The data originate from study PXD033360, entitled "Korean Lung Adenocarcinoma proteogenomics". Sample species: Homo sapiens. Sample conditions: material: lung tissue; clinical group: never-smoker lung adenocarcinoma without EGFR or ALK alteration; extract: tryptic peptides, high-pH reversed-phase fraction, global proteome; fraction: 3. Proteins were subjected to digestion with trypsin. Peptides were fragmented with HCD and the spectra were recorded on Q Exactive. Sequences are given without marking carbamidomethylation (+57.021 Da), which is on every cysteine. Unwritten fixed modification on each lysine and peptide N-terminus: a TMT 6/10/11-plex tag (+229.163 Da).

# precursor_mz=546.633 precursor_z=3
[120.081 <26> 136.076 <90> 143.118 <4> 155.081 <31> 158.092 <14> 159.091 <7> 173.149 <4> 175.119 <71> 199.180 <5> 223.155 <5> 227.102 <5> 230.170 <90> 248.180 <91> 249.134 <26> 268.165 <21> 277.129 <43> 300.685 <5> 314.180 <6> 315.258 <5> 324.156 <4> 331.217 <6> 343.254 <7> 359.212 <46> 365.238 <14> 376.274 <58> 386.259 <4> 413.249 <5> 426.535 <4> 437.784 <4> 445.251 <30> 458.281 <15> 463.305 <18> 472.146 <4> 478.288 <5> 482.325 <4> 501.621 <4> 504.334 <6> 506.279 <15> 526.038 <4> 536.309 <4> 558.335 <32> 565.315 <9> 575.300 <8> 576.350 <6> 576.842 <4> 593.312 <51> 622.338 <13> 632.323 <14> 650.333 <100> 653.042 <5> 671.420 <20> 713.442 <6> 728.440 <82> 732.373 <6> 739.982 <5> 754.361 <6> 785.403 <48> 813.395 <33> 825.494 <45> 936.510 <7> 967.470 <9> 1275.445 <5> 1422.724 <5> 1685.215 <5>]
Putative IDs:
* EFSGYPGLLNGVR [0.99]
Molecular formula: C72[13C]4H117N18[15N]O21; Calculated mass: 1636.8776 Da; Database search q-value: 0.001; Protein match: WD repeat-containing protein 89 (WDR89, Q96FK6); Protein positions: 65-77; Taxon: Homo sapiens
Interpreted peaks:
immonium F 120.081
immonium Y 136.076
int. PG 155.081
y1-NH3 158.092
y1 175.119
intact tag 230.170
int. PGL 268.165
y3-NH3 314.180
a1 331.217
b1 359.212
y8²⁺ 413.249
y4 445.251
a2 478.288
b2 506.279
y5 558.335
a3 565.315
b3-H2O 575.300
b3 593.312
a4 622.338
b4-H2O 632.323
b4 650.333
y6 671.420
y7 728.440
a5 785.403
b5 813.395
y8 825.494
b7 967.470